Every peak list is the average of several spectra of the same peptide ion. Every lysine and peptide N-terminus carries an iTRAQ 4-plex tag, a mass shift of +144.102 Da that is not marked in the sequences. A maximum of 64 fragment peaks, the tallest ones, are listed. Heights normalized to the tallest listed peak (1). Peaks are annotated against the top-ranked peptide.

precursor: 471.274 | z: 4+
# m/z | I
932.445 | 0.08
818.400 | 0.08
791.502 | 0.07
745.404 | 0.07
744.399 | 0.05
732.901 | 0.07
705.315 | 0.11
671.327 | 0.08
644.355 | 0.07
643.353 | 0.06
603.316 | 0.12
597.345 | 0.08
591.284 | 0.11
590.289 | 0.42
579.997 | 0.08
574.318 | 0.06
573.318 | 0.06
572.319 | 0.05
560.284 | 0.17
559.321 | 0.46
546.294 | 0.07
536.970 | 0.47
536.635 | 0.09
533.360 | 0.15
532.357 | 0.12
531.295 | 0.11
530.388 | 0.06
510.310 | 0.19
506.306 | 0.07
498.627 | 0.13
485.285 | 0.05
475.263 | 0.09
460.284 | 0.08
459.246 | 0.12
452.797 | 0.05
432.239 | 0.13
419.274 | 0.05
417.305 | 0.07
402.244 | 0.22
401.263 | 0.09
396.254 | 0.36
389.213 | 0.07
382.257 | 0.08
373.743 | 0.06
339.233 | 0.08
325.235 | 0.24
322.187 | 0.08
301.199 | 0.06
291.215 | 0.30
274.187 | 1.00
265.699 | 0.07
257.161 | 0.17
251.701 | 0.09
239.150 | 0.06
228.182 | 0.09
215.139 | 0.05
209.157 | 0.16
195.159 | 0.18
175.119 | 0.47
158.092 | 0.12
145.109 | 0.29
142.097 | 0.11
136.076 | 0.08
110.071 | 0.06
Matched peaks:
145.11,whole tag
158.09,y1-NH3
175.12,y1
209.16,b1^2
257.16,y2-NH3
265.70,b2^2
274.19,y2
339.23,b3^2
389.21,y3
396.25,b4^2
417.31,b1
432.24,y6^2
452.80,b5^2
460.28,b8^3
475.26,DKS internal
498.63,b9^3
510.31,b6^2
530.39,b2
536.97,b10^3
546.29,y8^2
590.29,DKSD internal
591.28,DKSD internal isotope
603.32,y9^2
791.50,b4
Best candidate: KLFNLDKSDDVR
P(correct): 0.99
PTMs: only the fixed ones
Explained intensity: 53%
Cleavages seen: 10 of 11
Order taken from the database: K7-S8

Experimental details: The analysed material came from Plasmodium falciparum. Fragmented using HCD.